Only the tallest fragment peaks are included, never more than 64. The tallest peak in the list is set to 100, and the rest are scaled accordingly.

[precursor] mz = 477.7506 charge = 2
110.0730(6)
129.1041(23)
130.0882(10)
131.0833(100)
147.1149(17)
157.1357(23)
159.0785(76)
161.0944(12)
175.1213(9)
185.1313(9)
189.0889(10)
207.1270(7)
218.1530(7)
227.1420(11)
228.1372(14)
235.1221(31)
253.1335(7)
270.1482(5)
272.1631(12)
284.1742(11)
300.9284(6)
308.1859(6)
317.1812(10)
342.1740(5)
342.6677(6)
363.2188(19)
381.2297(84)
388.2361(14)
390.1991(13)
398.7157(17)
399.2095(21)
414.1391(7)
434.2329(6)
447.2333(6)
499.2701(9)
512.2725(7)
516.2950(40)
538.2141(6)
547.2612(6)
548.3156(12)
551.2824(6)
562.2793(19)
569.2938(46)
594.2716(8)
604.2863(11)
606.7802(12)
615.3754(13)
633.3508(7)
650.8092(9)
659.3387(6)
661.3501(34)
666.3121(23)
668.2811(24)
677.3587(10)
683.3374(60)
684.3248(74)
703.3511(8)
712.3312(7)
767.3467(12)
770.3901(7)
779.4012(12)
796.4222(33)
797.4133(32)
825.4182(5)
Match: SALNGMPHK
ID confidence: 99%
Chemical formula: C40H67N13O12S | Precursor error: +11.9 ppm | Backbone bonds with an ion: 8 of 8 | Protein: LacI family DNA-binding transcriptional regulator (C122C_0335, A0A9Q3XTS6) | Protein positions: 200-208 | Observed mass: 953.487 Da | Stretches of unproven order: none
Fragment annotation: imm H 110.0730, y1-H2O+ 129.1041, y1-NH3+ 130.0882, a2+ 131.0833, y1+ 147.1149, int. AL-CO 157.1357, b2+ 159.0785, int. AL 185.1313, int. PH-CO 207.1270, int. LN 228.1372, int. PH 235.1221, b3+ 272.1631, y2+ 284.1742, y6++ 342.1740, y3-H2O+ 363.2188, y3+ 381.2297, y7-NH3++ 390.1991, y7++ 398.7157, y8++ 434.2329, y4+ 512.2725, y5+ 569.2938, y6-NH3+ 666.3121, y6+ 683.3374, y7-NH3+ 779.4012, y7+ 796.4222

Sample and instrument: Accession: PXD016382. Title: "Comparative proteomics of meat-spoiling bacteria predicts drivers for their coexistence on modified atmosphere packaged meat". Conditions of this sample: material: bacterial cells; medium: meat simulation medium; time: exponential growth phase. Protein digestion was performed with trypsin. Instrument = Q Exactive HF-X; fragmentation = HCD.